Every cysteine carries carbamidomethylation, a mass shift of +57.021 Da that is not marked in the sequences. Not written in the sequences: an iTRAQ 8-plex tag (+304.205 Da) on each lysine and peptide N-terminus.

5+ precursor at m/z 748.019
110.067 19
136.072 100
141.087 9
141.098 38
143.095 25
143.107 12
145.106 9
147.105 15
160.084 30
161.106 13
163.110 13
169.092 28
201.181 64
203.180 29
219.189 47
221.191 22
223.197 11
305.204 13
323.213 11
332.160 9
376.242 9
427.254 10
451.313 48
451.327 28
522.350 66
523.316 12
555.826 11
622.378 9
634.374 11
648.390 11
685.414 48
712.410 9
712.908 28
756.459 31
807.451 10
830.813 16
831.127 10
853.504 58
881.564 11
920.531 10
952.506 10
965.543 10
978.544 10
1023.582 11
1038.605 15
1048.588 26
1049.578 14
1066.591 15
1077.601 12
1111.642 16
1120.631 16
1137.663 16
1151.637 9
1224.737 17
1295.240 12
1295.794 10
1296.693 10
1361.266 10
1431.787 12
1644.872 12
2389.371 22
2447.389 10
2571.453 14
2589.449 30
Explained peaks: y1 +K = 451.313 | y2 +A = 522.350 | y3 +Y = 685.414 | y4 +A = 756.459 | y5 +P = 853.504 | y5(2+) = 427.254 | y23(3+) = 952.506 | b3 +SGK = 881.564 | b5 +TE = 1111.642 | b6 +L = 1224.737 | b7 +A = 1295.794 | b7(2+) = 648.390 | b8(2+) +E = 712.908 | b17 = 2389.371 | b18(3+) +T = 830.813 | b19 +V = 2589.449 | b19(2+) = 1295.240 | b19-18 = 2571.453 | internal TVM = 332.160
Possible sequences:
  SGKTELAEPIAIRPTSETVMYPAYAK, 99%
Calculated monoisotopic mass: 3735.0685 Da; Explained intensity: 36%; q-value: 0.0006; Source protein: Bifunctional glutamate/proline--tRNA ligase (Eprs1, Q8CGC7); Species: Mus musculus; Precursor neutral mass: 3735.059 Da; Stretches of unproven order: S1-K3, T4-E5, P9-E17, M20-Y21

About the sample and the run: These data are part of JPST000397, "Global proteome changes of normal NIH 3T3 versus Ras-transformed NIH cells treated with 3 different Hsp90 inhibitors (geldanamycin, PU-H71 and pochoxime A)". The sample under study is from Mus musculus. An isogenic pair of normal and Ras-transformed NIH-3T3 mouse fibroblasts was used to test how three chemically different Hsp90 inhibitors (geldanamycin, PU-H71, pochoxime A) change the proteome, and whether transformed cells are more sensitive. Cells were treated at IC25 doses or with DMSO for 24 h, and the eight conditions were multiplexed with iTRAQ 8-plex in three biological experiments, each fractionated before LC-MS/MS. Sample conditions: material: cultured fibroblast cells; time: 24 h treatment; medium: DMEM with 10% fetal bovine serum; mixed in run: normal NIH-3T3 and Ras-transformed NIH-3T3 cells treated with vehicle (DMSO), geldanamycin, PU-H71 or pochoxime A. For digestion, trypsin was used. Mass spectrometer: TripleTOF 5600.